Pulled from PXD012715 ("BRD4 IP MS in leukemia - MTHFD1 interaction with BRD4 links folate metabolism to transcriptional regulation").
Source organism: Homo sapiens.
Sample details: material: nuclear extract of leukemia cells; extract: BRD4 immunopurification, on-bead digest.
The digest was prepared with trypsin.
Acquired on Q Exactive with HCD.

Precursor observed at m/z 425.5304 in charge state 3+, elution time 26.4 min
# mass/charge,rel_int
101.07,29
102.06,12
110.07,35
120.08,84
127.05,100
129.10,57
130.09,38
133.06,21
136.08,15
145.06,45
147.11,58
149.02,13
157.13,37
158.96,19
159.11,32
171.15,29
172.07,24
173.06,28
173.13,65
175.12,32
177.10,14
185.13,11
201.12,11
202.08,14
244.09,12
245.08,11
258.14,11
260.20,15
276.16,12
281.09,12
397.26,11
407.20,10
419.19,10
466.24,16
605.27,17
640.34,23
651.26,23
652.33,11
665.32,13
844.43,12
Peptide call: GDGNSGFNEHLK (0.99)
Chemical formula: C53H79N17O20; Theoretical neutral mass: 1273.5687 Da; Share of listed intensity explained: 43%; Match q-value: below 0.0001; From protein: TP53-binding protein 1 (TP53BP1, Q12888); Protein positions: 74-85; Species: Homo sapiens; Observed mass: 1273.569 Da
Interpreted peaks:
immonium E: 102.06
immonium H: 110.07
immonium F: 120.08
y1-H2O+: 129.10
y1-NH3+: 130.09
a2+: 145.06
y1+: 147.11
b2+: 173.06
a3+: 202.08
y2+: 260.20
y3+: 397.26
y8++: 466.24
y5+: 640.34
y7+: 844.43